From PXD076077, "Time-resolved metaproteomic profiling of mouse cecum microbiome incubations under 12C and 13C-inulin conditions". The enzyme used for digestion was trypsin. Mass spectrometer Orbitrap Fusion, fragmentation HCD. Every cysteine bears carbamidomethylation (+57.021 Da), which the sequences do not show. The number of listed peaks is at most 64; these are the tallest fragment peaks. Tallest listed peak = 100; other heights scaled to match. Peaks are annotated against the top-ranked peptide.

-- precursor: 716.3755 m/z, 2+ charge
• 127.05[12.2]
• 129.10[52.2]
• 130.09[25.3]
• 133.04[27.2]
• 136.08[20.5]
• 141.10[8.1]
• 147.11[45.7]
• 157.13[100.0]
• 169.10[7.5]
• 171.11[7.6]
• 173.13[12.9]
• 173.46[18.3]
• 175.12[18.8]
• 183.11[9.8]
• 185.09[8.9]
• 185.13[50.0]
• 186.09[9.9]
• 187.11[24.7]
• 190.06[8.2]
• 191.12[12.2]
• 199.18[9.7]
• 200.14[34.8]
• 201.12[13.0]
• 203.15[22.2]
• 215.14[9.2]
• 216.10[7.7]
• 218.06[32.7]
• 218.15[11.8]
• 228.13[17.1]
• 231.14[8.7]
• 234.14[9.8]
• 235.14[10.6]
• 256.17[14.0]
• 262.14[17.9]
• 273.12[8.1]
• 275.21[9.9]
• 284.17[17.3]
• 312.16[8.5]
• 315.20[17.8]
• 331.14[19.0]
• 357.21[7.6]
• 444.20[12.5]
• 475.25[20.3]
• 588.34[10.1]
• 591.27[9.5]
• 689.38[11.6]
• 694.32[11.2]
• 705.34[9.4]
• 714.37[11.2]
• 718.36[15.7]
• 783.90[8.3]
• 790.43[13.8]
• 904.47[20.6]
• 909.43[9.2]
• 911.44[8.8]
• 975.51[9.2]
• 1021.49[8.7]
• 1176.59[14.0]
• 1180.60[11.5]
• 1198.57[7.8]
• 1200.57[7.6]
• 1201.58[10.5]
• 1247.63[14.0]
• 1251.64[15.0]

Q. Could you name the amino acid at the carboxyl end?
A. Lysine, symbol K.

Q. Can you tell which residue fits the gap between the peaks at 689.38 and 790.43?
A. Observed difference: 101.05. Matching residue: threonine (T). Residue mass: 101.05.

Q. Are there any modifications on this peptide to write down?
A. No reportable modification.

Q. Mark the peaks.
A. 147.11 = y1 +K | 262.14 = y2 +D | 475.25 = y4 +NV | 588.34 = y5 +I | 689.38 = y6 +T | 790.43 = y7 +T | 904.47 = y8 +N | 975.51 = y9 +A | 1176.59 = y11 +SN | 1247.63 = y12 +A | 185.13 = b2 +AI | 256.17 = b3 +A | 129.10 = y1-H2O | 130.09 = y1-NH3 | 157.13 = a2 | 273.12 = int ASN

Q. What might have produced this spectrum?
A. AIASNANTTINVDK [0.99]

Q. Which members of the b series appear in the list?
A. b2 and b3.